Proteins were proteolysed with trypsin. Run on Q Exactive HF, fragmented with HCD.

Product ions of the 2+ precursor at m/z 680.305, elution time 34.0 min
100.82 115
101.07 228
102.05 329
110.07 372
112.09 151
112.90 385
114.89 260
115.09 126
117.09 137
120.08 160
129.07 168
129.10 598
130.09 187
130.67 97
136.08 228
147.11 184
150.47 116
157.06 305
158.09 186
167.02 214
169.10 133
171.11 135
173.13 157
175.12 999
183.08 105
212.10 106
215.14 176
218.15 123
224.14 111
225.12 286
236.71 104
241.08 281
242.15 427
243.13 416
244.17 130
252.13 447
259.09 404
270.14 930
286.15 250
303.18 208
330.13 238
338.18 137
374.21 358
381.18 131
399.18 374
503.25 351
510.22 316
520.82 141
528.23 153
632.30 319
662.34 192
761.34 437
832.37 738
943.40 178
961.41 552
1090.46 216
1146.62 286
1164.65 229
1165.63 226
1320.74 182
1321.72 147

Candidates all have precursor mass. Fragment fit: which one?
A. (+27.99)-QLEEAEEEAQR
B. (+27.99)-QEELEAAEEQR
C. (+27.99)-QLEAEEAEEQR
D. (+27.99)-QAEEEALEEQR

A

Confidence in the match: highly likely, 90%
Peaks accounted for: 175.12 [y1]; 303.18 [y2]; 374.21 [y3]; 503.25 [y4]; 632.30 [y5]; 761.34 [y6]; 832.37 [y7]; 961.41 [y8]; 1090.46 [y9]; 157.06 [b1]; 270.14 [b2]; 399.18 [b3]; 528.23 [b4]; 158.09 [y1-NH3]; 286.15 [y2-NH3]; 943.40 [y8-H2O]; 252.13 [b2-H2O]; 381.18 [b3-H2O]; 510.22 [b4-H2O]; 129.07 [a1]; 242.15 [a2]; 215.14 [internal LE-CO]; 225.12 [internal LE-H2O]; 241.08 [internal EE-H2O]; 243.13 [internal LE]; 259.09 [internal EE]; 330.13 [internal EEA]; 101.07 [immonium Q]; 102.05 [immonium E]; 112.09 [immonium R-NH3]